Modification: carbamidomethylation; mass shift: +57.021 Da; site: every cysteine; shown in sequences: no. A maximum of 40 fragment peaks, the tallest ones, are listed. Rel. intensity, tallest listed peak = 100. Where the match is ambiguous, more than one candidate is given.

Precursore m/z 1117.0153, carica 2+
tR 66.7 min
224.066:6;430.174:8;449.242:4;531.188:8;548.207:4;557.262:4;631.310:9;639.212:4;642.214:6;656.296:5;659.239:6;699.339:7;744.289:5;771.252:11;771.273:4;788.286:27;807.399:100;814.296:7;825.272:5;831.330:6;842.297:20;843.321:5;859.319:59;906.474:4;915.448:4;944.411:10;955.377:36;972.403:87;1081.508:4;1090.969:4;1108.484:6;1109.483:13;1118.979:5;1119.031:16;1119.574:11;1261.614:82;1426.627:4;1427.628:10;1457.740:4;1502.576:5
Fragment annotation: 449.242 = y4 | 807.399 = y7 | 906.474 = y8 | 1261.614 = y12 | 631.310 = y12 2+ | 531.188 = b4 | 659.239 = b5 | 788.286 = b6 | 859.319 = b7 | 972.403 = b8 | 1426.627 = b13 | 642.214 = b5-NH3 | 771.252 = b6-NH3 | 842.297 = b7-NH3 | 955.377 = b8-NH3 | 831.330 = a7 | 944.411 = a8 | 1108.484 = precursor-NH3 2+ | 430.174 = internal WDQ
Leading candidate: DNWDQEALPGSNVPFNTNSK
Confidence in the match: probable
Modifications: none
Calculated mass: 2232.0083 Da
Precursor error: +3.5 ppm
Explained intensity: 79%
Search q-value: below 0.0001
Stretches of unproven order: D1-D4, P9-N12, P14-N16, T17-K20

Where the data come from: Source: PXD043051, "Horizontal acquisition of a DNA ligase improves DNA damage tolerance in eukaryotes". Origin (species): Adineta vaga. Sample details: material: whole animal soluble protein extract. Cleaved with trypsin. Tandem mass spectra were obtained on timsTOF Pro.